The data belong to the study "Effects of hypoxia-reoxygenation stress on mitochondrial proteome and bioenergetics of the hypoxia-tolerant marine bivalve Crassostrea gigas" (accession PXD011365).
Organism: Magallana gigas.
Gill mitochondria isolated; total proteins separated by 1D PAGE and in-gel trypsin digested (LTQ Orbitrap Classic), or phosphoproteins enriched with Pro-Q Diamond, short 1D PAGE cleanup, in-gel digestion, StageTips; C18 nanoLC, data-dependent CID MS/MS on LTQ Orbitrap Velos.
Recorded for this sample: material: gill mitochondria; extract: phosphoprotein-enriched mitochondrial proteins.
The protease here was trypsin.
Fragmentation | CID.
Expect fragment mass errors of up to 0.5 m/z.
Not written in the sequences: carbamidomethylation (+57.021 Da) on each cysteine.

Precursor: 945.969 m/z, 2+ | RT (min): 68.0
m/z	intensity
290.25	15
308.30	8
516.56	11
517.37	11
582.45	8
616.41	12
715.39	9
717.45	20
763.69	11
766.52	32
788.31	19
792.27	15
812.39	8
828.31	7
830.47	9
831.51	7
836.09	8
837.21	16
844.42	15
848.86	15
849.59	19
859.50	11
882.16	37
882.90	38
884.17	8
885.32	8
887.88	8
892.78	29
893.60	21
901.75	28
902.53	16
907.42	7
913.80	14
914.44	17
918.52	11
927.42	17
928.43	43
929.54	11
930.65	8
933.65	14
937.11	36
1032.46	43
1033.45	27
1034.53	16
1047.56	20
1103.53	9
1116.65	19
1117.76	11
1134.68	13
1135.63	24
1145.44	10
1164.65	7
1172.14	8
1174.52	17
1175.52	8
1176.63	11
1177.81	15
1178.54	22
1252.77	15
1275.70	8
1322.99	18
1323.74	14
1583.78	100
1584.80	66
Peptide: HGLPYFETSAATGQNVAK
Reliability: 99%
Modifications: none
Molecular formula: C84H127N23O27
Theoretical neutral mass: 1889.9272 Da
Explained intensity: 43%
Bonds covered: 8 of 17
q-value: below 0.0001
Species: Magallana gigas
Order not shown by the fragments: H1-G2, P4-F6, T8-S9, G13-K18
Assignments: 1583.78 -> y15, 1584.80 -> y15 M+1, 1032.46 -> b9, 937.11 -> precursor-H2O^2+, 1033.45 -> b9 M+1, 717.45 -> y7, 1047.56 -> y11, 788.31 -> y8, 927.42 -> b8-H2O, 1174.52 -> b11, 848.86 -> y16^2+, 844.42 -> b7, 290.25 -> b3-H2O, 616.41 -> y6, 1176.63 -> y12, 859.50 -> y9, 1103.53 -> b10, 715.39 -> b6, 308.30 -> b3, 1275.70 -> b12, 1175.52 -> b11 M+1, 828.31 -> b16-H2O^2+